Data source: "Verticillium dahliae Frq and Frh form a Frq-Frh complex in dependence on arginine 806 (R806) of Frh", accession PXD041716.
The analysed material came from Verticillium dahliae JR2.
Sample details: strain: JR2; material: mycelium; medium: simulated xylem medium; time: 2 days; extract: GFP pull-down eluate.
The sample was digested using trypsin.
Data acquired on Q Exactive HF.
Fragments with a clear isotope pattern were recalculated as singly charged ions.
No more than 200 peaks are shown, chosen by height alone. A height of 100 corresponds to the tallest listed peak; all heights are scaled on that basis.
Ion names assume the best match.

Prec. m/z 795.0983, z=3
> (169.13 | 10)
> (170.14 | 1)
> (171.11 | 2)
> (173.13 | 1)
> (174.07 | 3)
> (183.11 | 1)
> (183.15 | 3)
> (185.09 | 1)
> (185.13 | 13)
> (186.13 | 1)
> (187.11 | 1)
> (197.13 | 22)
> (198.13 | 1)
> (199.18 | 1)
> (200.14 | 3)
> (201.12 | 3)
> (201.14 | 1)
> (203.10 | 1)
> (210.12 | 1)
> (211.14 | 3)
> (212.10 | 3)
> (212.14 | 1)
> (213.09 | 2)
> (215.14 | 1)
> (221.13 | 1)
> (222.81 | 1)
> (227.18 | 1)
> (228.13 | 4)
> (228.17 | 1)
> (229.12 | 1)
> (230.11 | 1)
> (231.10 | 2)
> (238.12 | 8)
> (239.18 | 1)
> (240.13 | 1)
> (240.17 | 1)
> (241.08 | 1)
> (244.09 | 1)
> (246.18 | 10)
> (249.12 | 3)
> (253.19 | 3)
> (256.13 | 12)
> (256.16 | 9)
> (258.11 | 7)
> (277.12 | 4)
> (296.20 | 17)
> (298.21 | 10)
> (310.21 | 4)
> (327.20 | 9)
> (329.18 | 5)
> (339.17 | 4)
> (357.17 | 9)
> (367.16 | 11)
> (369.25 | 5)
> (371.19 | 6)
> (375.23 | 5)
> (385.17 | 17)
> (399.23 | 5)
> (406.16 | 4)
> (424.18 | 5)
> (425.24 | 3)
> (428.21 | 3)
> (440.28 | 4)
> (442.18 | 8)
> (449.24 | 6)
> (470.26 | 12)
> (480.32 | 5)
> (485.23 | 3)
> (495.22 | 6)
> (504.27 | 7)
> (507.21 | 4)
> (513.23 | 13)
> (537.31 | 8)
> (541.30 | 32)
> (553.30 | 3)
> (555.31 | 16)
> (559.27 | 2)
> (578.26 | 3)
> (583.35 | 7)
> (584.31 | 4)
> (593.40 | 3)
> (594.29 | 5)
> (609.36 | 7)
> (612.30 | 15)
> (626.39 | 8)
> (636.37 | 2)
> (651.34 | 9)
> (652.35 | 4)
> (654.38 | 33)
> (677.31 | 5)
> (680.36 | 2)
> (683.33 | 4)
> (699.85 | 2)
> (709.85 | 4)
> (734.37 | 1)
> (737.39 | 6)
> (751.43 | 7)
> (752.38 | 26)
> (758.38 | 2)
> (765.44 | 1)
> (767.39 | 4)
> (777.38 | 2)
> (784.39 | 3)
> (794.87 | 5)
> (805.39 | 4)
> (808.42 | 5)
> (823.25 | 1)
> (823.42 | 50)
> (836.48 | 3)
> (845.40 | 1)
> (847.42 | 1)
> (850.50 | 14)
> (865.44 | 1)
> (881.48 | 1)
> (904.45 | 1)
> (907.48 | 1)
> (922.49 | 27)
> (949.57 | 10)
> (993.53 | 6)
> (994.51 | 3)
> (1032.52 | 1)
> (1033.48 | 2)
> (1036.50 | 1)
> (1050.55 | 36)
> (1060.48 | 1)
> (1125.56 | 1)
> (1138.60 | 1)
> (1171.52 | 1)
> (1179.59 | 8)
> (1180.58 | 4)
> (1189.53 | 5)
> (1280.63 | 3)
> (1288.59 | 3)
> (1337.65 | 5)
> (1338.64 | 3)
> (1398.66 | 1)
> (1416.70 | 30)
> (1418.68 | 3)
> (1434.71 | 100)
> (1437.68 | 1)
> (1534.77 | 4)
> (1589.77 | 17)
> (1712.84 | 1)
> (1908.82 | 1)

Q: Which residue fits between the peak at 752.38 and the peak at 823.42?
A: The spacing comes out at 71.04. That corresponds to alanine (A), residue mass 71.04.

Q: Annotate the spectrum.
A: 246.18 [y2 +VK], 375.23 [y3 +E], 504.27 [y4 +E], 651.34 [y5 +F], 752.38 [y6 +T], 823.42 [y7 +A], 922.49 [y8 +V], 993.53 [y9 +A], 1050.55 [y10 +G], 1179.59 [y11 +E], 1280.63 [y12 +T], 1337.65 [y13 +G], 1434.71 [y14 +P], 767.39 [y15²⁺ +V], 185.13 [b2 +LA], 298.21 [b3 +I], 369.25 [b4 +A], 440.28 [b5 +A], 555.31 [b6 +D], 654.38 [b7 +V], 751.43 [b8 +P], 850.50 [b9 +V], 949.57 [b10 +V], 228.17 [y2-H2O], 734.37 [y6-H2O], 1416.70 [y14-H2O], 758.38 [y15-H2O²⁺], 808.42 [y16-NH3²⁺], 537.31 [b6-H2O], 636.37 [b7-H2O], 626.39 [a7], 169.13 [internal VP-CO], 171.11 [internal AV], 197.13 [internal VP], 201.12 [internal EV-CO], 203.10 [internal TE-CO], 213.09 [internal TE-H2O], 221.13 [internal TF-CO], 228.13 [internal GAV], 229.12 [internal EV], 231.10 [internal TE], 238.12 [internal PGT-H2O], 249.12 [internal TF], 256.13 [internal PGT], 256.16 [internal AIA], 258.11 [internal AAD], 277.12 [internal FE], 296.20 [internal VPV], 327.20 [internal AIAA], 371.19 [internal IAAD], 385.17 [internal PGTE], 406.16 [internal FEE], 507.21 [internal TFEE], 513.23 [internal PGTEGA], 170.14 [internal VP-CO M+1], 198.13 [internal VP M+1]

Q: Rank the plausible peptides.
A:
- LAIAADVPVVPGTEGAVATFEEVK (firm)

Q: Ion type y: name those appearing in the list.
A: y2, y3, y4, y5, y6, y7, y8, y9, y10, y11, y12, y13, y14 and y15.